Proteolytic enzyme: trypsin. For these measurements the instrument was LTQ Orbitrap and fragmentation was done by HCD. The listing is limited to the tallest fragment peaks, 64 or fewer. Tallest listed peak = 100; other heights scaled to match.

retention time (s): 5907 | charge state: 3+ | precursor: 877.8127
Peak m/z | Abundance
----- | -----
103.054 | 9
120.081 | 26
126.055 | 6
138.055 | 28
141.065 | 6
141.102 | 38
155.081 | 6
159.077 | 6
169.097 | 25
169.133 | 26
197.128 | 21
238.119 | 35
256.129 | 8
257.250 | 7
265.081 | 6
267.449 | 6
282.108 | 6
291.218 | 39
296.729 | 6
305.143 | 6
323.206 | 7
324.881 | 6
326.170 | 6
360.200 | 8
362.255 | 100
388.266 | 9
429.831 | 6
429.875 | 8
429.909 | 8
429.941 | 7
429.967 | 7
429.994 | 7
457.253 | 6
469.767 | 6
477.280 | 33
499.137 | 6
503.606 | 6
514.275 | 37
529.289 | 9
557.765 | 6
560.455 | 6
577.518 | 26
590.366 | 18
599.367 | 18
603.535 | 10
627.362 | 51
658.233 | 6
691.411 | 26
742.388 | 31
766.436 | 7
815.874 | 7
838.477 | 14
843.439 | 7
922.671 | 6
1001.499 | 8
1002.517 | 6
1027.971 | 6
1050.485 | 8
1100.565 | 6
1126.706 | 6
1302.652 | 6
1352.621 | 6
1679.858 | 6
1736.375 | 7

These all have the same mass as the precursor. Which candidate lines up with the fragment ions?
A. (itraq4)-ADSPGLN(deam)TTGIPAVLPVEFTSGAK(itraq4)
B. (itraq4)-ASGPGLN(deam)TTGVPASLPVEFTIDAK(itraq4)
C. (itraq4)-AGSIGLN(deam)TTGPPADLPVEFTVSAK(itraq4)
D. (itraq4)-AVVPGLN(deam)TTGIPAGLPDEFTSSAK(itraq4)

B, (itraq4)-ASGPGLN(deam)TTGVPASLPVEFTIDAK(itraq4). Ion matches (b and y): 2 for A, 15 for B, 3 for C and 2 for D.

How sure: good
Labelled peaks: 120.081 imm. F, 141.065 internal-TG-H2O, 141.102 internal-PA-CO, 155.081 internal-GP, 159.077 internal-TG, 169.097 internal-PA, 169.133 internal-VP-CO, 197.128 internal-VP, 238.119 internal-PAS-H2O, 256.129 internal-PAS, 291.218 y1, 326.170 internal-PVE, 360.200 b3, 362.255 y2, 457.253 b4, 477.280 y3, 514.275 b5, 590.366 y4, 599.367 a6, 627.362 b6, 691.411 y5, 742.388 b7, 766.436 y13++, 838.477 y6, 843.439 b8, 1001.499 b10, 1100.565 b11